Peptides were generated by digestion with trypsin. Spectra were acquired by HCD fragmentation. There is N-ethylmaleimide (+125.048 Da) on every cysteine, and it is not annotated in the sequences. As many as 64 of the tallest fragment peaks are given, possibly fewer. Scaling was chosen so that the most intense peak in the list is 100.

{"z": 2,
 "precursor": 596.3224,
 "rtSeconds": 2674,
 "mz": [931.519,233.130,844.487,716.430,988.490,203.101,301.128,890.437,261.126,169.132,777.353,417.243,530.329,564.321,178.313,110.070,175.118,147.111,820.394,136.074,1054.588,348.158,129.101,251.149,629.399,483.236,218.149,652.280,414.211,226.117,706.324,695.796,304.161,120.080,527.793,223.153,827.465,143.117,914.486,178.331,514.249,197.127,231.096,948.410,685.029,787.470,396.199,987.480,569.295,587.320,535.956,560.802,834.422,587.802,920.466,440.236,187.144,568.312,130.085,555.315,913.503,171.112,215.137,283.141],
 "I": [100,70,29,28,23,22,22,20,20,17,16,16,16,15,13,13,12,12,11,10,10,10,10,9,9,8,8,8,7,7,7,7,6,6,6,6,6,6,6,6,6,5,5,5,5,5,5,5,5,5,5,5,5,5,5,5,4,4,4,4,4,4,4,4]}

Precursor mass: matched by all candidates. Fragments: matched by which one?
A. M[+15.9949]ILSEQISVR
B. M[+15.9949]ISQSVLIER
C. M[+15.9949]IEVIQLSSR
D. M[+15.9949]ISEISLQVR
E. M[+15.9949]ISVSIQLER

B fits best.

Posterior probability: 99%
Peaks accounted for:
y1: 175.118
b2-CH4SO: 197.127
a2: 233.130
b2: 261.126
y2: 304.161
b3: 348.158
y3: 417.243
y4: 530.329
parent-CH4SO^2: 564.321
parent-H2O^2: 587.320
parent-NH3^2: 587.802
y5: 629.399
y6: 716.430
y7-NH3: 827.465
y7: 844.487
y8-H2O: 913.503
y8-NH3: 914.486
y8: 931.519